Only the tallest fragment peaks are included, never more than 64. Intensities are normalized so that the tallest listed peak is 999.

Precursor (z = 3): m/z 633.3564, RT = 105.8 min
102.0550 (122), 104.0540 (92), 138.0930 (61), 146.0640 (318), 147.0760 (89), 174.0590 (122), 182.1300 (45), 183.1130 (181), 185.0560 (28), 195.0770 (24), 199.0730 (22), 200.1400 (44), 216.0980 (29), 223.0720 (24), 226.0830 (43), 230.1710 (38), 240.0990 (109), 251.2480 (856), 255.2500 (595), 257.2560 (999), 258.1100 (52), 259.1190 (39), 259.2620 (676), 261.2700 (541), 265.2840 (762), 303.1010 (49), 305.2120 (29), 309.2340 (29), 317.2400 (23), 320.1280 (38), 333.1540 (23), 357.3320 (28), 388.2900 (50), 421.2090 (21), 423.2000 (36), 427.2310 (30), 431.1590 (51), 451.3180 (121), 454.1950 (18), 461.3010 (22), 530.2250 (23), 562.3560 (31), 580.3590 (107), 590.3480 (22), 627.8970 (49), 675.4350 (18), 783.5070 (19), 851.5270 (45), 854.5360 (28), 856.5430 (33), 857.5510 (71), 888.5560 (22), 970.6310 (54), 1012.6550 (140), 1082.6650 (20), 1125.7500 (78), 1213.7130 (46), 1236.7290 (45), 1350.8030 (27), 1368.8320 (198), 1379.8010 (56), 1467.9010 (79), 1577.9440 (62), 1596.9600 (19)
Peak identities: y1 (451.3180), y2 (580.3590), y3 (1012.6550), y4 (1125.7500), y5²⁺ (627.8970), y6 (1368.8320), y7 (1467.9010), b1 (174.0590), b2 (303.1010), b3 (431.1590), b4 (530.2250), y2-H2O (562.3560), y6-H2O (1350.8030), y8-H2O (1577.9440), a1 (146.0640), E immonium (102.0550), M immonium (104.0540), cleaved tag (305.2120)
Matches:
1) (+42.01)-MEQVNELK(+304.21)EK(+304.21), 0.99
PTMs: acetylation on the N-terminus, a TMTpro tag on K8 and a TMTpro tag on K10 | Chemical formula: C70[13C]14H142N16[15N]4O26S | Precursor error: -0.1 ppm | Explained intensity: 22%

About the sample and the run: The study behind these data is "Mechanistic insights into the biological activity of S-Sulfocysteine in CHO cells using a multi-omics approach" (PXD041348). The sample was obtained from Cricetulus griseus. Experimental condition: run type: fraction series; strain: CHO-K1 GS; material: cells; extract: tryptic peptides, high pH reversed-phase fraction; fraction: fraction 2. Digest: trypsin. Which instrument? timsTOF Pro.